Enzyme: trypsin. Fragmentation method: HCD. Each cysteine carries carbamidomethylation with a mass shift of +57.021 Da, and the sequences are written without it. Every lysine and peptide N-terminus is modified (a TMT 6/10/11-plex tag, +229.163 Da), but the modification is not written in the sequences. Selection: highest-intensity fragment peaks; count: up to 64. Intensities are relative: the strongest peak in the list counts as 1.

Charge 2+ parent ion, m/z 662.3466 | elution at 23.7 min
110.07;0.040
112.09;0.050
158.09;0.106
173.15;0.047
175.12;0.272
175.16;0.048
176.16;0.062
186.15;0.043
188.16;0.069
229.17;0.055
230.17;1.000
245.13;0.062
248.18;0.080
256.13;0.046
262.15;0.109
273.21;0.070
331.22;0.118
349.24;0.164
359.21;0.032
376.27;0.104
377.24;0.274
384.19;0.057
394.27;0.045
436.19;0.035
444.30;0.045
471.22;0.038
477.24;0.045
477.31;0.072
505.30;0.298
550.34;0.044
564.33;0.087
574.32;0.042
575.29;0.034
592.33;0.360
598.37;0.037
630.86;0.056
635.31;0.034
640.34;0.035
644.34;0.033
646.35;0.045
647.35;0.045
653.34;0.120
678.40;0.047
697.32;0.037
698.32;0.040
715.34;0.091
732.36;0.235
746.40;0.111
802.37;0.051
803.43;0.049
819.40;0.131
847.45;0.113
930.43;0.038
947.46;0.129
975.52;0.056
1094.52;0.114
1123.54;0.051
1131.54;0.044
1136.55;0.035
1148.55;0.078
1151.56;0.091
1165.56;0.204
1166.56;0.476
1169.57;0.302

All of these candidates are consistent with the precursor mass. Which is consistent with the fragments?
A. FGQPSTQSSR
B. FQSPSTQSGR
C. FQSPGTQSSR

C fits best. The number of matched b and y ions is 8 for A, 8 for B and 13 for C.

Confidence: 99%
Fragment assignments: 175.12 is y1 | 262.15 is y2 | 477.24 is y4 | 635.31 is y6 | 732.36 is y7 | 819.40 is y8 | 947.46 is y9 | 377.24 is b1 | 505.30 is b2 | 592.33 is b3 | 746.40 is b5 | 847.45 is b6 | 975.52 is b7 | 158.09 is y1-NH3 | 245.13 is y2-NH3 | 715.34 is y7-NH3 | 802.37 is y8-NH3 | 930.43 is y9-NH3 | 574.32 is b3-H2O | 1131.54 is b9-H2O | 349.24 is a1 | 477.31 is a2 | 564.33 is a3 | 653.34 is p-H2O^2 | 256.13 is internal-PGT | 384.19 is internal-PGTQ | 471.22 is internal-PGTQS | 112.09 is immonium R-NH3 | 230.17 is cleaved tag